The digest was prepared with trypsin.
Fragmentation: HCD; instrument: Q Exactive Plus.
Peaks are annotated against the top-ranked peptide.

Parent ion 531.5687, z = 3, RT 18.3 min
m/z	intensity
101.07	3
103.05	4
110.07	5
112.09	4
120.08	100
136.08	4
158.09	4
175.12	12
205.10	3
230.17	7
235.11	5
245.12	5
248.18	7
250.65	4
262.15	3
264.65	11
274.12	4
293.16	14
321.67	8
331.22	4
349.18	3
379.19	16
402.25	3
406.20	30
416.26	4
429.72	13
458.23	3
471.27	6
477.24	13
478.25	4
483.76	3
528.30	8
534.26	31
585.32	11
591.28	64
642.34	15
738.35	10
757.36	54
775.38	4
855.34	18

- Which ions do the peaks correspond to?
  112.09 -> R-NH3 immonium | 120.08 -> F immonium | 158.09 -> y1-NH3 | 175.12 -> y1 | 205.10 -> int. FG | 230.17 -> cleaved tag | 245.12 -> y2-NH3 | 262.15 -> y2 | 331.22 -> b1 | 349.18 -> y3 | 402.25 -> b2 | 406.20 -> y4 | 471.27 -> b3-H3PO4 | 477.24 -> y5 | 528.30 -> b4-H3PO4 | 534.26 -> y6 | 585.32 -> b5-H3PO4 | 591.28 -> y7 | 642.34 -> b6-H3PO4 | 738.35 -> y8 | 757.36 -> b7-H3PO4 | 855.34 -> b7

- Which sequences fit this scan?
  * [+229.1629]-TAS[+79.9663]GGGDFGGAGSSR, 0.99